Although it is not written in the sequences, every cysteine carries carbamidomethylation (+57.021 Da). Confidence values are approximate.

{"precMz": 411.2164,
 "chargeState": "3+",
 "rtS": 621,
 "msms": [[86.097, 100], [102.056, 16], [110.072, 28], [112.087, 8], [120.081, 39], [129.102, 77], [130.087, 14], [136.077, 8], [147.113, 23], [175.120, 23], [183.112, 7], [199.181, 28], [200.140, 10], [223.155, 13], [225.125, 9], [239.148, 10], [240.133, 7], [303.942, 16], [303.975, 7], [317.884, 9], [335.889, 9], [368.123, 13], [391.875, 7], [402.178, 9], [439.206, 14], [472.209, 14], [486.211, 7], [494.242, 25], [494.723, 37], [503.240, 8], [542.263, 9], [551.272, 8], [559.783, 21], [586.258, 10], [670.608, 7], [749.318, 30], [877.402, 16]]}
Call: ILQKYNHCR, firm
Elemental formula: C53H86N18O14S; Mass error: -1.5 ppm; Organism: Mus musculus
Matched peaks: 175.12 (y1); 472.21 (y3); 586.26 (y4); 749.32 (y5); 439.21 (y6++); 503.24 (y7++); 559.78 (y8++); 494.72 (y7-NH3++); 551.27 (y8-NH3++); 199.18 (a2); 86.10 (Imm-L/I); 110.07 (Imm-H); 112.09 (Imm-R-NH3); 136.08 (Imm-Y)

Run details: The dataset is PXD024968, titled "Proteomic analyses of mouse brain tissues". The sample was obtained from Mus musculus. Digestion enzyme: trypsin. Spectra were recorded on Q Exactive HF using HCD fragmentation.